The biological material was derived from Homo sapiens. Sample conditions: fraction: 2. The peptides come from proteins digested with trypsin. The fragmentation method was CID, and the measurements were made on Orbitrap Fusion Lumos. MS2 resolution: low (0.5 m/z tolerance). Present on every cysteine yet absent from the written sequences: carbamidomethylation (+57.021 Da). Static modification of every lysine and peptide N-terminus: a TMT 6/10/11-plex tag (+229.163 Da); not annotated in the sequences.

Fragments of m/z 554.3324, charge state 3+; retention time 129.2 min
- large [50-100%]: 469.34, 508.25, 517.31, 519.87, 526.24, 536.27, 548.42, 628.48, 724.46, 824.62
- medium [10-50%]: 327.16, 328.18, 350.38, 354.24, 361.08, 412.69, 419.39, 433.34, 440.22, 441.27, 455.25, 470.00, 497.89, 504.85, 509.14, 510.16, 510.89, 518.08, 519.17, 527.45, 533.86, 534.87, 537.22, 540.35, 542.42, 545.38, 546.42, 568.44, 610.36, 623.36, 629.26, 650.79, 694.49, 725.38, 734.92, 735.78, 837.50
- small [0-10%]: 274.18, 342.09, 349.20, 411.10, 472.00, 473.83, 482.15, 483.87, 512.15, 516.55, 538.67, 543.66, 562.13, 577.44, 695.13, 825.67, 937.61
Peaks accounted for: 274.18: y_2, 508.25: y_4, 623.36: y_5, 724.46: y_6, 837.50: y_7, 419.39: y_7^2, 517.31: y_9^2, 628.48: b_4, 824.62: b_6, 412.69: b_6^2, 937.61: b_7, 519.87: b_8^2, 577.44: b_9^2, 694.49: b_11^2, 510.89: b_8-H2O^2, 548.42: parent-H2O^3, 509.14: y_4 13C, 725.38: y_6 13C, 825.67: b_6 13C
ID: AILTPVLTDFSVR
Match confidence: 99%
Formula: C74[13C]4H130N17[15N]O21
Calculated mass: 1659.9762 Da
Precursor mass error: -0.5 ppm
Bonds covered: 6 of 12
Species: Homo sapiens